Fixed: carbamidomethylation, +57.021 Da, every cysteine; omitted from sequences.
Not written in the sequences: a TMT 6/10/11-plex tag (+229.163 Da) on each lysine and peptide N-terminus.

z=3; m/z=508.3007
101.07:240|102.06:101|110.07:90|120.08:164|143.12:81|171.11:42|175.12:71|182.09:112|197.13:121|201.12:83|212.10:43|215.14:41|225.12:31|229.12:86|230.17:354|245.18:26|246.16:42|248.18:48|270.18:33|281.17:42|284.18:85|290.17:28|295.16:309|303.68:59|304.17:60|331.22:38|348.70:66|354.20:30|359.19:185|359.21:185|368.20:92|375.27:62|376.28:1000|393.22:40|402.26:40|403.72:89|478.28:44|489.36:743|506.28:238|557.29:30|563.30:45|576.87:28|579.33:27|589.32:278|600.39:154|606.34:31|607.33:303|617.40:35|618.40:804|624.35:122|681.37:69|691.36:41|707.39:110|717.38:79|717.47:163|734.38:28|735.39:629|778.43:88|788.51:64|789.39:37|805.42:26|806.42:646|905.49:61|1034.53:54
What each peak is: y1 +K at 376.28 | y2 +L at 489.36 | y2 2+ at 245.18 | y3 +E at 618.40 | y4 +V at 717.47 | y5 +A at 788.51 | b1 +E at 359.21 | b2 +F at 506.28 | b3 +T at 607.33 | b4 +Q at 735.39 | b5 +A at 806.42 | b6 +V at 905.49 | b7 +E at 1034.53 | y3-H2O at 600.39 | b3-H2O at 589.32 | b4-H2O at 717.38 | b5-NH3 at 789.39 | a1 at 331.22 | a2 at 478.28 | a3 at 579.33 | a4 at 707.39 | a5 at 778.43 | internal AV-CO at 143.12 | internal AV at 171.11 | internal VE-CO at 201.12 | internal VE at 229.12 | immonium Q at 101.07 | immonium E at 102.06 | immonium F at 120.08 | whole tag at 230.17
First choice: EFTQAVELK - secure, 99%
Formula: C64[13C]8H117N13[15N]2O20
Calculated mass: 1521.8808 Da
Precursor error: -0.4 ppm
Matched intensity: 75%
Neutral mass: 1521.880 Da
Order not fixed by the main ion series: none

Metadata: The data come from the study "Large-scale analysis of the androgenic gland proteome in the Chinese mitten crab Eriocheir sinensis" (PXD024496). Taxonomy: Eriocheir sinensis. Experimental condition: material: androgenic gland. Proteins were digested with trypsin. For these measurements the instrument was Q Exactive HF and fragmentation was done by HCD.